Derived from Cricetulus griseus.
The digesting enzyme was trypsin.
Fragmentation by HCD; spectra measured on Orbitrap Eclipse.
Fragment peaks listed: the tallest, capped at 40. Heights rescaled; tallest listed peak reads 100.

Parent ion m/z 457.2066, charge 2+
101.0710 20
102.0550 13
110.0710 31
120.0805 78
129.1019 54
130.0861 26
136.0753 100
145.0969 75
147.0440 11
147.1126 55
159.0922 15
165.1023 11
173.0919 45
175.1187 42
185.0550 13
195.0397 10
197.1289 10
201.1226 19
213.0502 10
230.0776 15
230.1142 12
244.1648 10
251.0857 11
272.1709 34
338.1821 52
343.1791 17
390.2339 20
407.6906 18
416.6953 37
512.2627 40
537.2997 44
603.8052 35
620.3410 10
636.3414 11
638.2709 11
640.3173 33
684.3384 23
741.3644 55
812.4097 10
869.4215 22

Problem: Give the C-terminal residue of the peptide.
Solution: Lysine, symbol K.

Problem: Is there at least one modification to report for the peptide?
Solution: Yes. On the peptide: oxidation on M3.

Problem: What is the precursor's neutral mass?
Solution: 912.399 Da. Working: subtract the proton mass 1.00728 from the m/z, then multiply by 2.

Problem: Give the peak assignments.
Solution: 120.0805 is immonium F, 129.1019 is y1-H2O, 130.0861 is y1-NH3, 147.1126 is y1, 213.0502 is b2-NH3, 230.0776 is b2, 390.2339 is y4, 537.2997 is y5, 620.3410 is y6-CH4SO, 684.3384 is y6

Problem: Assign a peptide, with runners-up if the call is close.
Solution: DNM[Oxidation]FSGVK (near certain, 99%)

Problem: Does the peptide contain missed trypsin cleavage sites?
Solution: There are none.

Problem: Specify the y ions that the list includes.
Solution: y1, y4, y5 and y6.

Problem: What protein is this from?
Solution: Glucose-6-phosphate isomerase (GPI, P50309), residues 82 to 89.

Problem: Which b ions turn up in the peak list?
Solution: b2.